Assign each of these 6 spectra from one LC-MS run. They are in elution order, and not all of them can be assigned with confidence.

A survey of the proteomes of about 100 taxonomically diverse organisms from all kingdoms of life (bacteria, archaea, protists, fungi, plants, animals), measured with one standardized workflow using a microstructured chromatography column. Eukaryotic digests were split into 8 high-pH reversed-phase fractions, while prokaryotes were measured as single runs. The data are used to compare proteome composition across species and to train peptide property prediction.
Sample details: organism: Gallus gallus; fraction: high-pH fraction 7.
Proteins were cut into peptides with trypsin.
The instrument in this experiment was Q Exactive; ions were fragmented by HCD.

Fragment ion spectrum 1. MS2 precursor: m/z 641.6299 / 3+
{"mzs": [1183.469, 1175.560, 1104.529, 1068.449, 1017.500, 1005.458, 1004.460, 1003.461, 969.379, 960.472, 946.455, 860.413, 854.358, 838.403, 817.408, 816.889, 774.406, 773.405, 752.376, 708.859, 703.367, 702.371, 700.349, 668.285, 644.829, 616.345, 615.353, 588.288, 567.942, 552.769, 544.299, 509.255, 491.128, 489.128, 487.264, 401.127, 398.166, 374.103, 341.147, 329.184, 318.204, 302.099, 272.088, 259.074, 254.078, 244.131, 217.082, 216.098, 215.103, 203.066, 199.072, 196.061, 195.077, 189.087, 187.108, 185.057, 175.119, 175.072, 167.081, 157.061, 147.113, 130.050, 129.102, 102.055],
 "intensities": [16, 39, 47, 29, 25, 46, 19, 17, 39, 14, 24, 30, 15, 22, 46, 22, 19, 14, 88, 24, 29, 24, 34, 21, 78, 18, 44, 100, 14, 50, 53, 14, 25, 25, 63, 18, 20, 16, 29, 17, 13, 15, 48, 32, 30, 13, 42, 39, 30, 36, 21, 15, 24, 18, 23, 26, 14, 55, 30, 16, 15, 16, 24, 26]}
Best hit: DSSESQLASAESDKPTGGR as its M+1 isotope
ID confidence: near certain, 99%
Assigned peaks: y1 = 175.119; y5 = 487.264; y5^2 = 244.131; y6 = 615.353; y8 = 817.408; y9 = 946.455; y10 = 1017.500; y10^2 = 509.255; y11 = 1104.529; y11^2 = 552.769; y12 = 1175.560; y12^2 = 588.288; y13^2 = 644.829; y14^2 = 708.859; y15^2 = 752.376; y16^2 = 816.889; y17^2 = 860.413; b2 = 203.066; y14-NH3^2 = 700.349; b2-H2O = 185.057; b3-H2O = 272.088; b4-H2O = 401.127; a2 = 175.072; internal SE-CO = 189.087; internal SE-H2O = 199.072; internal SQ = 216.098; internal SE = 217.082; internal SQL = 329.184; immonium E = 102.055

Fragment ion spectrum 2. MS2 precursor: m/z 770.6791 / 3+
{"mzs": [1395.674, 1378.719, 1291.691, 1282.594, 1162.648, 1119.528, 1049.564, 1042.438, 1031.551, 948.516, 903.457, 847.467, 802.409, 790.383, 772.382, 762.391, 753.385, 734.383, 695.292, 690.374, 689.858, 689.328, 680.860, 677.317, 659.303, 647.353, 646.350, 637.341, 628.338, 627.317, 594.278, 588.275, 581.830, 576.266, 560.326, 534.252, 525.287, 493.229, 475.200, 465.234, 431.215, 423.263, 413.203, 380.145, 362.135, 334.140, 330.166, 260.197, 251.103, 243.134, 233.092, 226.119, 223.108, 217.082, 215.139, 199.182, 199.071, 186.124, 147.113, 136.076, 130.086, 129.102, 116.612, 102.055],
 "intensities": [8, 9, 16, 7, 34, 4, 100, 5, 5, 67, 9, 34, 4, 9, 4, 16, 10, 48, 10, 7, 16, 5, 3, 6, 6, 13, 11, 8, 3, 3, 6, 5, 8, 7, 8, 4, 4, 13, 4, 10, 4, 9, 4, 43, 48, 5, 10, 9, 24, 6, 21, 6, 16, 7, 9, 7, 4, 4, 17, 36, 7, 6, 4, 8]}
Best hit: IIPQFM(+15.99)C(+57.02)QAGDFTNHN(+0.98)GTGGK
ID confidence: long shot, 30%
Other possibilities: none of these, likely, 70%
Assigned peaks: y1 = 147.113; y6 = 534.252; y19^2 = 1042.438; y19^3 = 695.292; y1-H2O = 129.102; y1-NH3 = 130.086; y2-H2O = 186.124; a2 = 199.182

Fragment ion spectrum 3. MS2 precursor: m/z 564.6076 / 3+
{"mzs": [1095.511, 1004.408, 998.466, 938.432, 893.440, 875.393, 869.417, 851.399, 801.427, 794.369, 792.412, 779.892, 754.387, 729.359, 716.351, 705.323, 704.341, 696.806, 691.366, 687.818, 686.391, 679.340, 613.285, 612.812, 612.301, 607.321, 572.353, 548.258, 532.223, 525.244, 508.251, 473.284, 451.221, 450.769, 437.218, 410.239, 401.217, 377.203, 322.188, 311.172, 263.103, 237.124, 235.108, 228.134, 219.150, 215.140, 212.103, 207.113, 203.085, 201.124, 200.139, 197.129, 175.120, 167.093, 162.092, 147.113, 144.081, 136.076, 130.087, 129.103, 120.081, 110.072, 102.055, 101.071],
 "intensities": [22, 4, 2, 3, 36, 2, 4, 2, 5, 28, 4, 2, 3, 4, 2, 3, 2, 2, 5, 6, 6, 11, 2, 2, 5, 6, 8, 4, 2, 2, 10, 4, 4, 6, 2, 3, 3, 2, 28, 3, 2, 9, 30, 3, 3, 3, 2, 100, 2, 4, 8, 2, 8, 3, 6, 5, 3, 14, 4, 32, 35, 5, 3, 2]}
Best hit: SFYAKPEDFVADFR
ID confidence: near certain, 99%
Assigned peaks: y1 = 175.120; y2 = 322.188; y3 = 437.218; y4 = 508.251; y5 = 607.321; y6 = 754.387; y7 = 869.417; y8 = 998.466; y9 = 1095.511; y9^2 = 548.258; y10^2 = 612.301; y12^2 = 729.359; b2 = 235.108; b8 = 938.432; y7-H2O = 851.399; y13-NH3^2 = 794.369; a2 = 207.113; internal AK = 200.139; internal DF = 263.103; immonium E = 102.055; immonium F = 120.081; immonium Y = 136.076

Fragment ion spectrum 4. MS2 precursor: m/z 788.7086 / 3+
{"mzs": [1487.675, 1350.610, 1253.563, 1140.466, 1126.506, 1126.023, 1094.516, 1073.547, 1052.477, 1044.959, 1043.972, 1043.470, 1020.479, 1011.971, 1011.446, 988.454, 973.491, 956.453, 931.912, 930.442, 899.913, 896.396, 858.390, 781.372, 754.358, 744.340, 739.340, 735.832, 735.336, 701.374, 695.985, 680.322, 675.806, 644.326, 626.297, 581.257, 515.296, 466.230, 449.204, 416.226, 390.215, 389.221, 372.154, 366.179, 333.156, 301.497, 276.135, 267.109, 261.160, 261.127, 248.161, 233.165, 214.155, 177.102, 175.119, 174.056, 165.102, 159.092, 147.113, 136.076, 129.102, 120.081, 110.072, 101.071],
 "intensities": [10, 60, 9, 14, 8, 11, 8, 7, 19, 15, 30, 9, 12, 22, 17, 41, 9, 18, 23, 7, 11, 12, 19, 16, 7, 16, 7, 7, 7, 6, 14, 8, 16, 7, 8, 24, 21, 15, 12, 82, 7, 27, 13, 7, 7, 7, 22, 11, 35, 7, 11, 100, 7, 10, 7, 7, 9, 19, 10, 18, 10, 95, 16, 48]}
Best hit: LFQLM(+15.99)VEHPLEDDTVDW(+31.99)TK
ID confidence: very likely, 90%
Assigned peaks: y1 = 147.113; y2 = 248.161; y3 = 466.230; y4 = 581.257; y5 = 680.322; y6 = 781.372; y7 = 896.396; y9 = 1140.466; y10 = 1253.563; y11 = 1350.610; y11^2 = 675.806; y12 = 1487.675; y12^2 = 744.340; y14^2 = 858.390; y15^2 = 931.912; y16^2 = 988.454; y17^2 = 1052.477; y18^2 = 1126.023; b2 = 261.160; b3 = 389.221; y1-H2O = 129.102; y3-NH3 = 449.204; y12-H2O^2 = 735.336; y12-NH3^2 = 735.832; y15-CH4SO^2 = 899.913; y16-CH4SO^2 = 956.453; y17-CH4SO^2 = 1020.479; y17-H2O^2 = 1043.470; y17-NH3^2 = 1043.972; b9-NH3 = 1094.516; a2 = 233.165; internal LM(+15.99) = 261.127; internal EH = 267.109; internal FQ = 276.135; internal VEH = 366.179; immonium Q = 101.071; immonium H = 110.072; immonium F = 120.081; immonium W = 159.092

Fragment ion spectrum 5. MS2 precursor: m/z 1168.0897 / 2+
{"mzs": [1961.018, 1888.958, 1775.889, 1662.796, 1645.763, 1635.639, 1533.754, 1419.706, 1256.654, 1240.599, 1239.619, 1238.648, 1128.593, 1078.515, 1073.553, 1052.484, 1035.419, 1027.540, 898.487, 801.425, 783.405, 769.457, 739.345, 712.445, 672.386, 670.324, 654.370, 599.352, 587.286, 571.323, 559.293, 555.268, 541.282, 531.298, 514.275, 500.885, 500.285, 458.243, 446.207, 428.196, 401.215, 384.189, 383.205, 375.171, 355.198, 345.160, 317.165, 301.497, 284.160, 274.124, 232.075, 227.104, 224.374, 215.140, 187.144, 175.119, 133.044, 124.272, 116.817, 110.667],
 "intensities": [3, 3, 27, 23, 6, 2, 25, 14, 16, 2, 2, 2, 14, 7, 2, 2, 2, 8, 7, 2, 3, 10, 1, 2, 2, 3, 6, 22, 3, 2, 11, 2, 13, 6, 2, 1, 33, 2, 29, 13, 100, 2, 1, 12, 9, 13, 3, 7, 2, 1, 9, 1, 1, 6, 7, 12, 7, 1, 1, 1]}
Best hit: TIC(+57.02)AILENYQTEEGIVVPER as its M+1 isotope
ID confidence: near certain, 99%
Assigned peaks: y1 = 175.119; y3 = 401.215; y4 = 500.285; y5 = 599.352; y6 = 712.445; y7 = 769.457; y9 = 1027.540; y10 = 1128.593; y11 = 1256.654; y12 = 1419.706; y13 = 1533.754; y14 = 1662.796; y15 = 1775.889; y16 = 1888.958; b2 = 215.140; b3 = 375.171; b4 = 446.207; b5 = 559.293; b6 = 672.386; b7 = 801.425; b9 = 1078.515; y3-H2O = 383.205; y3-NH3 = 384.189; y11-H2O = 1238.648; y11-NH3 = 1239.619; y14-NH3 = 1645.763; b4-H2O = 428.196; b5-H2O = 541.282; b6-H2O = 654.370; b7-H2O = 783.405; a2 = 187.144; a5 = 531.298; internal PE = 227.104; internal C(+57.02)A = 232.075; internal IC(+57.02) = 274.124; internal IC(+57.02)A = 345.160; internal IC(+57.02)AI = 458.243; immonium C(cam) = 133.044

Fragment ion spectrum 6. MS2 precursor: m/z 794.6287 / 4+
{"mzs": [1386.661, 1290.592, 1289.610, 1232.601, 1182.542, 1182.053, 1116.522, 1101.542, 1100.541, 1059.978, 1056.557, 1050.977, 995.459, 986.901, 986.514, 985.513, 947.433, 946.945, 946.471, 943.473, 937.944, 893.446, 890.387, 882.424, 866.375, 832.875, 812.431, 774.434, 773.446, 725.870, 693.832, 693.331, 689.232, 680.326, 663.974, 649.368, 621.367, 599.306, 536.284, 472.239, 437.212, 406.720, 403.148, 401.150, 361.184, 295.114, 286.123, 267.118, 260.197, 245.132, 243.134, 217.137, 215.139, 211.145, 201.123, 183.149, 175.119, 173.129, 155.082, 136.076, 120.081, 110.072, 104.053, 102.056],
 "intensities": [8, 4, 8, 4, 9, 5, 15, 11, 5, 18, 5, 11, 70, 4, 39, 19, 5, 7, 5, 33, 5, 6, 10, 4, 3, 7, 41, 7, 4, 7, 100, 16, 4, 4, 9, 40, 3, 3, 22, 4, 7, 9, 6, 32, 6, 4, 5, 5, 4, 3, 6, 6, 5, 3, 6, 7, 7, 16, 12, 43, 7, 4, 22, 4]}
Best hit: none found